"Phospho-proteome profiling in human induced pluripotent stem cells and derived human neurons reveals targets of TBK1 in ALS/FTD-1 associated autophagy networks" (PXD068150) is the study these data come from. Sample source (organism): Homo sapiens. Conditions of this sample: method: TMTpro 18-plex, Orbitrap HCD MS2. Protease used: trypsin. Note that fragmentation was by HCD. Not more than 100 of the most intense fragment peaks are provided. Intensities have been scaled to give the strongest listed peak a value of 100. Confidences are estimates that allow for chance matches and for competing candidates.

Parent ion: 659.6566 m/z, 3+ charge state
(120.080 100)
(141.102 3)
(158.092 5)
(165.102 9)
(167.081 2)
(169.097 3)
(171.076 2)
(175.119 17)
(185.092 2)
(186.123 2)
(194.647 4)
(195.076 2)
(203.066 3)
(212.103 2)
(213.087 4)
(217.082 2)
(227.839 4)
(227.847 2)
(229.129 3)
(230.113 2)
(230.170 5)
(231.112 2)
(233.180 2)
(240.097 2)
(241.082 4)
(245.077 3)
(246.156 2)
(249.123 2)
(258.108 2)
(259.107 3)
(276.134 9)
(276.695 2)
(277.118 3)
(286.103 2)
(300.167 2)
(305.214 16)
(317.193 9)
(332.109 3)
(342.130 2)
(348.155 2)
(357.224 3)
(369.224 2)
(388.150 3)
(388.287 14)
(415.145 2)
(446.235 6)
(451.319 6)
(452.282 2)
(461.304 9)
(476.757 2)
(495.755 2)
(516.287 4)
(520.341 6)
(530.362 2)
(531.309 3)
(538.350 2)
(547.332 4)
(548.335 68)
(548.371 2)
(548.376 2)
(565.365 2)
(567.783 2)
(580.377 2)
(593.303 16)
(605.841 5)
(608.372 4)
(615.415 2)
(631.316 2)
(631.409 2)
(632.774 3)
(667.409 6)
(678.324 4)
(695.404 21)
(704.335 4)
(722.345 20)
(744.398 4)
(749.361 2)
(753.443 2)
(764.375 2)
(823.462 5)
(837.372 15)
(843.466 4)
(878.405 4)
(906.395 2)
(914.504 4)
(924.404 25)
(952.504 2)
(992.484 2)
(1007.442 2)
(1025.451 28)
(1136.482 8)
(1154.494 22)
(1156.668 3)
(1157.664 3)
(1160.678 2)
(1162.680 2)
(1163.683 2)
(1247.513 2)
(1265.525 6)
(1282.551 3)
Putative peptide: DK[+304.2071]FQETSDEFEAAR
Assignment confidence: 99%
Elemental formula: C79[13C]7H130N20[15N]2O31; Mass error: +1.6 ppm; From protein: Structural maintenance of chromosomes protein 1A (SMC1A, Q14683); Organism: Homo sapiens; Observed mass: 1975.948 Da
Fragment matches:
* 120.080 = immonium F
* 158.092 = y1-NH3
* 175.119 = y1
* 203.066 = int. SD
* 217.082 = int. DE-CO
* 229.129 = y2-NH3
* 230.113 = int. QE-CO
* 240.097 = int. QE-H2O
* 245.077 = int. DE
* 246.156 = y2
* 249.123 = int. EF-CO
* 258.108 = int. QE
* 259.107 = int. EF-H2O
* 276.134 = int. FQ
* 277.118 = int. EF
* 300.167 = y3-NH3
* 305.214 = cleaved tag
* 317.193 = y3
* 332.109 = int. SDE
* 348.155 = int. FEA
* 446.235 = y4
* 476.757 = b5++
* 520.341 = a2
* 531.309 = b2-NH3
* 548.335 = b2
* 580.377 = int. K[+304.2071]F
* 593.303 = y5
* 632.774 = y11-H2O++
* 667.409 = a3
* 695.404 = b3
* 704.335 = y6-H2O
* 722.345 = y6
* 823.462 = b4
* 837.372 = y7
* 906.395 = y8-H2O
* 924.404 = y8
* 952.504 = b5
* 1007.442 = y9-H2O
* 1025.451 = y9
* 1136.482 = y10-H2O
* 1154.494 = y10
* 1265.525 = y11-NH3
* 1282.551 = y11